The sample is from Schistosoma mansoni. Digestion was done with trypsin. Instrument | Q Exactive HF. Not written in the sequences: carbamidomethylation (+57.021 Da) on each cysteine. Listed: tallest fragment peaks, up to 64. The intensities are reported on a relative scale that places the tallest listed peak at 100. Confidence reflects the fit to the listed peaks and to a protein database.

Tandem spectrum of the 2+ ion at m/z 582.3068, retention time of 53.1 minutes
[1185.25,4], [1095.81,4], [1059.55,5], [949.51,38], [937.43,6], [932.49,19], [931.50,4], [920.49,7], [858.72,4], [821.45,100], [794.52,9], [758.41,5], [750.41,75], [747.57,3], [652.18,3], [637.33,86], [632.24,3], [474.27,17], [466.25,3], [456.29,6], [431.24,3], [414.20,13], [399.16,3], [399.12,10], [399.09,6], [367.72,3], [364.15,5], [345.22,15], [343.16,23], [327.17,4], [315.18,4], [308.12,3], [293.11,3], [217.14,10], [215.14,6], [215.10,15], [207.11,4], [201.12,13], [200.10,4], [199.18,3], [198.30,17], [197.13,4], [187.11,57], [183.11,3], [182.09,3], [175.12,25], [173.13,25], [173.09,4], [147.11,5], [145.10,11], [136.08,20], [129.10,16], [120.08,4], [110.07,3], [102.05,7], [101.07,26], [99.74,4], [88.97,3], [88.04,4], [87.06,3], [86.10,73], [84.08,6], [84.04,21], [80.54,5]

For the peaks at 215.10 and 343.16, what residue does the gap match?
The gap comes to 128.06. The residue that fits is glutamine (Q), residue mass 128.06.

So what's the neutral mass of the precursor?
Mass (neutral) 1162.599 Da, computed as (m/z − 1.00728) × 2.

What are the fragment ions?
175.12 y1; 345.22 y3; 474.27 y4; 637.33 y5; 750.41 y6; 821.45 y7; 949.51 y8; 215.10 b2; 343.16 b3; 414.20 b4; 931.50 y8-H2O; 932.49 y8-NH3; 466.25 y8-H2O++; 88.04 a1; 187.11 a2; 200.10 int. QA; 293.11 int. YE; 364.15 int. YEA; 84.04 immonium E-H2O; 86.10 immonium L/I; 101.07 immonium Q; 102.05 immonium E; 136.08 immonium Y

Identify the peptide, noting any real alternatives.
DVQAIYEAVR - 0.99

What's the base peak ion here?
The peak at m/z 821.45 is assigned to y7, which represents the last 7 residues (AIYEAVR), charge 1+.

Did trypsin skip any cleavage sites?
No missed sites.

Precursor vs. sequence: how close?
A theoretical m/z of 582.3064 puts the error at +0.7 ppm.

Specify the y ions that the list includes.
y1, y3, y4, y5, y6, y7 and y8.